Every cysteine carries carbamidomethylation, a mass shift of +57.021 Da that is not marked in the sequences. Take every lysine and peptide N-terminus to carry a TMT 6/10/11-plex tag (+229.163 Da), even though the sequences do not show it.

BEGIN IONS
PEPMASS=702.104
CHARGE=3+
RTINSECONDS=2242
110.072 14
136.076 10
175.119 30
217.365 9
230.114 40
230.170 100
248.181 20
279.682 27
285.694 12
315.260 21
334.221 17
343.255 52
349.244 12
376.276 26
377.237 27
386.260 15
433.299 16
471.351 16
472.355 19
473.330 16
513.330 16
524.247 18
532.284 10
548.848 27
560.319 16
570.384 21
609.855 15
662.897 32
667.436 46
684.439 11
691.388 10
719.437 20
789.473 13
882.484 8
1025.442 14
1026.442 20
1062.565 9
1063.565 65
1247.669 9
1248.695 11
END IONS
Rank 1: LKNPNAPMLPPPK
P(correct): 99%
PTMs: only the fixed ones | Elemental formula: C89[13C]12H169N20[15N]3O22S | Theoretical neutral mass: 2103.2847 Da | Intensity explained: 45% | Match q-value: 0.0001
Peak assignments:
- 230.170: cleaved tag
- 285.694: y3^2+
- 315.260: a1
- 334.221: y4^2+
- 343.255: b1
- 376.276: y1
- 473.330: y2
- 513.330: b5^2+
- 548.848: b6^2+
- 570.384: y3
- 662.897: b8^2+
- 667.436: y4
- 719.437: b9^2+

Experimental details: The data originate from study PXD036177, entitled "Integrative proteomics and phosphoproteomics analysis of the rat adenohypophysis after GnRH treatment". The analysed material came from Rattus norvegicus. Recorded for this sample: material: adenohypophysis; multiplexed conditions: negative control and GnRH (gonadorelin) treated. Peptides were generated by digestion with trypsin. Instrument: Q Exactive HF (fragmentation by HCD).